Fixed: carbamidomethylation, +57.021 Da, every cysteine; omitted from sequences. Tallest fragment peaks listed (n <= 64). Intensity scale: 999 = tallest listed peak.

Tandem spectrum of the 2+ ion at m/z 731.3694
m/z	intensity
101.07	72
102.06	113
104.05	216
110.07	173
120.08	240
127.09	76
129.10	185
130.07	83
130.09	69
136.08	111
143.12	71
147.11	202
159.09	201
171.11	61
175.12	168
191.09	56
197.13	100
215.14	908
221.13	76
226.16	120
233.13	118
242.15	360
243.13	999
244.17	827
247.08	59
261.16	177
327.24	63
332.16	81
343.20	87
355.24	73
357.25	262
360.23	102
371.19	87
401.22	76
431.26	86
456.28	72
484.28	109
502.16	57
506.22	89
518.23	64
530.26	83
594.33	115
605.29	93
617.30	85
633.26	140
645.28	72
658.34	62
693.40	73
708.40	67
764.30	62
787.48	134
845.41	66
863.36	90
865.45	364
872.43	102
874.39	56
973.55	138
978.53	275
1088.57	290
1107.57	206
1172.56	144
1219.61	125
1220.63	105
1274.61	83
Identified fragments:
- 147.11: y1+
- 244.17: y2+
- 357.25: y3+
- 787.48: y7+
- 973.55: y9+
- 1088.57: y10+
- 1219.61: y11+
- 243.13: b2+
- 129.10: y1-H2O+
- 130.09: y1-NH3+
- 226.16: y2-H2O+
- 215.14: a2+
- 247.08: int. MD
- 332.16: int. SML
- 102.06: immonium E
- 104.05: immonium M
Putative peptide: LEMDGESMLVIPK
Probability correct: 99%
Mods: none
Formula: C63H108N14O21S2
Calculated monoisotopic mass: 1460.7255 Da
Matched intensity: 46%
Bond coverage: 7 of 12
Protein match: Large ribosomal subunit protein bL25 (rplY, A0ABY3Z4S0)
Precursor neutral mass: 1460.724 Da

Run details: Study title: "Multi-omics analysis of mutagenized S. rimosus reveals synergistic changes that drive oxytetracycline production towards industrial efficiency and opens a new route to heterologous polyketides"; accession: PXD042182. Source organism: Streptomyces rimosus subsp. rimosus. The sample: material: cells. Digest: trypsin. The instrument used was Q Exactive HF. Processing: isotope clusters collapsed and converted to charge 1; other peaks left as measured.